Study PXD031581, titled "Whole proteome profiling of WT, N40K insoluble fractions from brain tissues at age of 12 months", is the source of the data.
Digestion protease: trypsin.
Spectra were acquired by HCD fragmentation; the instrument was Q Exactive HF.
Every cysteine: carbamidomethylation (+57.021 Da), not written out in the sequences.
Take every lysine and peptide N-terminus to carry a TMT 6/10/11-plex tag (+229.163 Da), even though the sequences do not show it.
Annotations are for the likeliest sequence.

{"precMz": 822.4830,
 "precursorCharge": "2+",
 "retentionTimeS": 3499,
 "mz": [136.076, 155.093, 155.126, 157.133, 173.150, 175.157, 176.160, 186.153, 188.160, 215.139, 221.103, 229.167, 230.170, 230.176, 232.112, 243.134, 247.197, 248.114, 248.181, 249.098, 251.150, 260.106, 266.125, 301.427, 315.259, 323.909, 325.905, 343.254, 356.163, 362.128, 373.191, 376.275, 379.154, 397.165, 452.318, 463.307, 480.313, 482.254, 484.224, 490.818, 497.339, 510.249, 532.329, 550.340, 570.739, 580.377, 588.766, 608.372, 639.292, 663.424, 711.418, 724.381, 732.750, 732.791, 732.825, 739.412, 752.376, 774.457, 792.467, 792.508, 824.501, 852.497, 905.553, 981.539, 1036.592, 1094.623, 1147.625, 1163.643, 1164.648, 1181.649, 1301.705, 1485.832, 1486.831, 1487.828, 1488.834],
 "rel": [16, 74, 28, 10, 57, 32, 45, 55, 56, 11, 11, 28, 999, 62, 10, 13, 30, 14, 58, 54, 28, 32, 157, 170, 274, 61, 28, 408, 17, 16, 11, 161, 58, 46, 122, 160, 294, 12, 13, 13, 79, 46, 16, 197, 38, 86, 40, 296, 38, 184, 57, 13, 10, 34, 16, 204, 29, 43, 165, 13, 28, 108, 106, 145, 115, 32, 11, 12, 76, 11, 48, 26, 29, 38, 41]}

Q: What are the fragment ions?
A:
m/z 215.139: internal IE-CO
m/z 230.170: whole tag
m/z 232.112: internal QM-CO
m/z 243.134: internal IE
m/z 260.106: internal QM
m/z 266.125: internal HQ
m/z 315.259: a1
m/z 343.254: b1
m/z 373.191: internal QMI
m/z 376.275: y1
m/z 397.165: internal HQM
m/z 452.318: a2
m/z 463.307: y2
m/z 480.313: b2
m/z 510.249: internal HQMI
m/z 532.329: y3-H2O
m/z 550.340: y3
m/z 580.377: a3
m/z 608.372: b3
m/z 663.424: y4
m/z 711.418: a4
m/z 739.412: b4
m/z 774.457: y5-H2O
m/z 792.467: y5
m/z 824.501: a5
m/z 852.497: b5
m/z 905.553: y6
m/z 981.539: b6
m/z 1036.592: y7
m/z 1094.623: b7
m/z 1147.625: y8-NH3
m/z 1163.643: b8-H2O
m/z 1164.648: y8
m/z 1181.649: b8
m/z 1301.705: y9

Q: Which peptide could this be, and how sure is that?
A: LHQMIELSSK
Probability: 99%

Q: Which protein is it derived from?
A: Heat shock 70 kDa protein 12A (Hspa12a, Q8K0U4), residues 251 to 260.

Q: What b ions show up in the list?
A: b1, b2, b3, b4, b5, b6, b7 and b8.

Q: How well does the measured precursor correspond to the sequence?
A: Since the calculated m/z is 822.4814, the error works out to +2.0 ppm.

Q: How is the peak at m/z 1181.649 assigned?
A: That's b8 at m/z 1181.649, in other words the first 8 residues (LHQMIELS), charge 1+.